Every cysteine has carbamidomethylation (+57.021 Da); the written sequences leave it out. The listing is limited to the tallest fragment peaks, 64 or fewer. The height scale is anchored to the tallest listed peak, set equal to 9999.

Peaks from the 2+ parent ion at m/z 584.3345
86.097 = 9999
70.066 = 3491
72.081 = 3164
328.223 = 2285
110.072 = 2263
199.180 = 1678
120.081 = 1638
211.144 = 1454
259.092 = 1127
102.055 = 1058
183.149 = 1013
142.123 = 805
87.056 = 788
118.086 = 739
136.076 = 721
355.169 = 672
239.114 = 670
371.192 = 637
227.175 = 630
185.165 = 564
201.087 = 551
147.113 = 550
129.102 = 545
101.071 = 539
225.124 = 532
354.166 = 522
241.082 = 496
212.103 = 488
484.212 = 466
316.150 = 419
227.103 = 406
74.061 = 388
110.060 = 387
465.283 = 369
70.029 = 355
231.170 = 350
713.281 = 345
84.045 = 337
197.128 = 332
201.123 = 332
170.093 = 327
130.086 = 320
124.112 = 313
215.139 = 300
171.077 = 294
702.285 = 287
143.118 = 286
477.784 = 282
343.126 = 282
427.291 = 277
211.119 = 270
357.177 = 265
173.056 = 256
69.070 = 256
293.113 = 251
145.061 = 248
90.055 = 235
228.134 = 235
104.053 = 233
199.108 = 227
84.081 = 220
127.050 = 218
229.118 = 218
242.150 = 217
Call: IEQIQEVPLV
Conf.: tentative
Labelled peaks:
86.097 = 9999 L/I immonium
70.066 = 3491 P immonium
72.081 = 3164 V immonium
328.223 = 2285 y3
110.072 = 2263 ?
199.180 = 1678 ?
120.081 = 1638 ?
211.144 = 1454 PL internal
259.092 = 1127 ?
102.055 = 1058 E immonium
183.149 = 1013 PL-CO internal
142.123 = 805 ?
87.056 = 788 ?
118.086 = 739 y1
136.076 = 721 ?
355.169 = 672 ?
239.114 = 670 ?
371.192 = 637 b3
227.175 = 630 ?
185.165 = 564 ?
201.087 = 551 ?
147.113 = 550 ?
129.102 = 545 ?
101.071 = 539 Q immonium
225.124 = 532 b2-H2O
354.166 = 522 b3-NH3
241.082 = 496 ?
212.103 = 488 ?
484.212 = 466 ?
316.150 = 419 ?
227.103 = 406 ?
74.061 = 388 ?
110.060 = 387 ?
465.283 = 369 ?
70.029 = 355 ?
231.170 = 350 y2
713.281 = 345 ?
84.045 = 337 E-H2O immonium
197.128 = 332 VP internal
201.123 = 332 EV-CO internal
170.093 = 327 ?
130.086 = 320 ?
124.112 = 313 ?
215.139 = 300 a2
171.077 = 294 ?
702.285 = 287 ?
143.118 = 286 ?
477.784 = 282 ?
343.126 = 282 ?
427.291 = 277 y4
211.119 = 270 ?
357.177 = 265 QEV internal
173.056 = 256 ?
69.070 = 256 ?
293.113 = 251 ?
145.061 = 248 ?
90.055 = 235 ?
228.134 = 235 ?
104.053 = 233 ?
199.108 = 227 ?
84.081 = 220 ?
127.050 = 218 ?
229.118 = 218 EV internal
242.150 = 217 QI internal

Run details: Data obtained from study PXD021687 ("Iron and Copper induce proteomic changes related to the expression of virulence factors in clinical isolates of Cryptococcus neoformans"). Sample source (organism): Cryptococcus neoformans VNI. The digesting enzyme was trypsin. Acquisition instrument: Q Exactive HF.